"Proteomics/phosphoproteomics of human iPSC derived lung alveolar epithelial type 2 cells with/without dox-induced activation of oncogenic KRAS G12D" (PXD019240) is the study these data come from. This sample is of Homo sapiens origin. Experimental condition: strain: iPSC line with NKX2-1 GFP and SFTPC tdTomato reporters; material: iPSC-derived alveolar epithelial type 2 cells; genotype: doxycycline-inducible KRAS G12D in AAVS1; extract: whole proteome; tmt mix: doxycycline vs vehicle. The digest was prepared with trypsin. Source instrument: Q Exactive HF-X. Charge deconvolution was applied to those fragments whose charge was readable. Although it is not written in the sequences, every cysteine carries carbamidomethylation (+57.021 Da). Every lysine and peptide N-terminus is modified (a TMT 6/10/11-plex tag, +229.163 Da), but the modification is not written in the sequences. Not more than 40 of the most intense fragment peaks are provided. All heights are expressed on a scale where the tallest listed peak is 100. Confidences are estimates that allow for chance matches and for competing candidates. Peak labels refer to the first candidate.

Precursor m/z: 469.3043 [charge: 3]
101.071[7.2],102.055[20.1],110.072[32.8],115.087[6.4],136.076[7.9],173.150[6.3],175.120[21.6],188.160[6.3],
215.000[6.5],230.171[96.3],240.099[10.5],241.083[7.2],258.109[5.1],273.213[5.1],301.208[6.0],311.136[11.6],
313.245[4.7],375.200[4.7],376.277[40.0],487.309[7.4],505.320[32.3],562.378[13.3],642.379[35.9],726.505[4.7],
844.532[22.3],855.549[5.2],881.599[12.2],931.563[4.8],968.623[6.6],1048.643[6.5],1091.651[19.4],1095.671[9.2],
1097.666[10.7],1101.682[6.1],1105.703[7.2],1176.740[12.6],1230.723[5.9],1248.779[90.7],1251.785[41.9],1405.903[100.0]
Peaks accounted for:
| m/z | ion |
|---|---|
| 102.055 | imm(E) |
| 230.171 | tag ion |
| 273.213 | a1 |
| 301.208 | b1 |
| 376.277 | y1 |
| 562.378 | y3 |
| 844.532 | b4 |
| 931.563 | b5 |
| 1105.703 | y6 |
| 1405.903 | precursor |
Proposed peptide: AGEKSVK 0.50; else AAKDSVK 0.10; else other 0.40
More than one peptide fits the precursor and some of the fragments.
Measured neutral mass: 1404.891 Da